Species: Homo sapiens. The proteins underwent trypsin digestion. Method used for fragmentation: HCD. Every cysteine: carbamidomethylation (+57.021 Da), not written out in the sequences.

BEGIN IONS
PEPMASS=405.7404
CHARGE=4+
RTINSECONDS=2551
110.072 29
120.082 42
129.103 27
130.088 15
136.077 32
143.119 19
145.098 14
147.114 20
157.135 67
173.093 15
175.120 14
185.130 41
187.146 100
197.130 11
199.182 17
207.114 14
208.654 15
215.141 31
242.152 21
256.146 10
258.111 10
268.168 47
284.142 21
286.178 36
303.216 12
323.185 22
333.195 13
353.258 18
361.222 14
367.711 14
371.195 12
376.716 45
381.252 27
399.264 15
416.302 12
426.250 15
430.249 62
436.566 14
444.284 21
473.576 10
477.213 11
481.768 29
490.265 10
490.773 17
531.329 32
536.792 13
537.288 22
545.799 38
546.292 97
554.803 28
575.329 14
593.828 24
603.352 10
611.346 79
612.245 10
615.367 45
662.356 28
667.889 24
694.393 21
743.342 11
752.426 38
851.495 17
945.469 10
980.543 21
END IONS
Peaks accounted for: y1 (147.114), y2 (333.195), y3 (430.249), y5 (615.367), y6 (752.426), y6^2+ (376.716), y7 (851.495), y7^2+ (426.250), y8 (980.543), y8^2+ (490.773), y9^2+ (554.803), y10^2+ (611.346), y11^2+ (667.889), b2 (185.130), b3 (286.178), b4 (399.264), y1-H2O (129.103), y1-NH3 (130.088), y3-NH3^2+ (207.114), y9-NH3^2+ (546.292), b3-H2O (268.168), b4-H2O (381.252), a2 (157.135), int. AT-CO (145.098), int. AT (173.093), int. TL-CO (187.146), int. TL-H2O (197.130), int. TL (215.141), int. LQ (242.152), int. PW-CO (256.146), int. QQ[Deamidated] (258.111), int. PW (284.142), int. HGK (323.185), int. LQQ[Deamidated] (371.195), imm H (110.072)
Proposed sequence: IATLLQQ[Deamidated]VHGKPWK - probable
Mods: deamidation on Q7; Monoisotopic mass: 1618.9195 Da; Intensity explained: 67%; Bonds covered: 11 of 13; From protein: tRNA wybutosine-synthesizing protein 2 homolog (TRMT12, Q53H54); Order not fixed by the main ion series: I1-A2, G10-K11